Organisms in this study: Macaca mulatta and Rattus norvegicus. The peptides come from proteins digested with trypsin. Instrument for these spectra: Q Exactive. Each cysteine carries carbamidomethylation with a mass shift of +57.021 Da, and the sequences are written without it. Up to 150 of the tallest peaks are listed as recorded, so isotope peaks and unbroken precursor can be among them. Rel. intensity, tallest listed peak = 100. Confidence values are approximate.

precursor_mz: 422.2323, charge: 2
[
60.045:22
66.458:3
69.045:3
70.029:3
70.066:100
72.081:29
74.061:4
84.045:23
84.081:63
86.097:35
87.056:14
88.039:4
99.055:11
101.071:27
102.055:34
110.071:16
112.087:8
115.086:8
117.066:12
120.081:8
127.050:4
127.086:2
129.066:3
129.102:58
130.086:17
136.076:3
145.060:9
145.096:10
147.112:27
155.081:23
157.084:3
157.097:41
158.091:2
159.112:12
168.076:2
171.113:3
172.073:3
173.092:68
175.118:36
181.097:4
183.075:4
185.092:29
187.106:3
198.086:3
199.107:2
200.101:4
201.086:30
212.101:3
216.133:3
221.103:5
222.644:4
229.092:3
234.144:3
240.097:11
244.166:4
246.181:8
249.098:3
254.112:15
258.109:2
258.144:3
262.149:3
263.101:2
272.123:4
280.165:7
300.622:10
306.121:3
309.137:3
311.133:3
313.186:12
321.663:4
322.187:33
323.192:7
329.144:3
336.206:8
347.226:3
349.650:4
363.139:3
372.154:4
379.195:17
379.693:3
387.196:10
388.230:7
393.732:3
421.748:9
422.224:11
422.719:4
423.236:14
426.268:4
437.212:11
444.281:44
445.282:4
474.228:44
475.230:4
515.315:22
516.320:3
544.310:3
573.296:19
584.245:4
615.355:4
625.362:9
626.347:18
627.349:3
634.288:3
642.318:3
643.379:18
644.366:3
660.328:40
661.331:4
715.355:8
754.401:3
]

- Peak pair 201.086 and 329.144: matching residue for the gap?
  Gap: 128.058 | Match: glutamine (Q) | Residue mass: 128.059

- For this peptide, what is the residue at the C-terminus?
  K = lysine.

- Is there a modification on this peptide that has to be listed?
  None.

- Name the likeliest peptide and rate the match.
  AEQAPTVK (99%)

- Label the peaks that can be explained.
  70.066 imm P | 173.092 a2 | 84.081 imm K-NH3 | 129.102 y1-H2O | 444.281 y4 | 102.055 imm E | 322.187 y6²⁺ | 201.086 b2 | 72.081 imm V | 147.112 y1 | 101.071 imm Q | 84.045 imm E-H2O | 515.315 y5 | 643.379 y6 | 626.347 y6-NH3 | 130.086 y1-NH3 | 313.186 y6-H2O²⁺ | 625.362 y6-H2O | 246.181 y2 | 426.268 y4-H2O | 445.282 y4 13C | 74.061 imm T | 183.075 b2-H2O | 222.644 y4²⁺ | 311.133 b3-H2O | 347.226 y3 | 516.320 y5 13C | 627.349 y6-NH3 13C | 329.144 b3 | 754.401 y7-H2O
Likely also present: SPSVSPDR (2+), giving 175.118 y1 | 185.092 b2 | 272.123 b3 | 387.196 y3 | 474.228 y4 | 573.296 y5 | 660.328 y6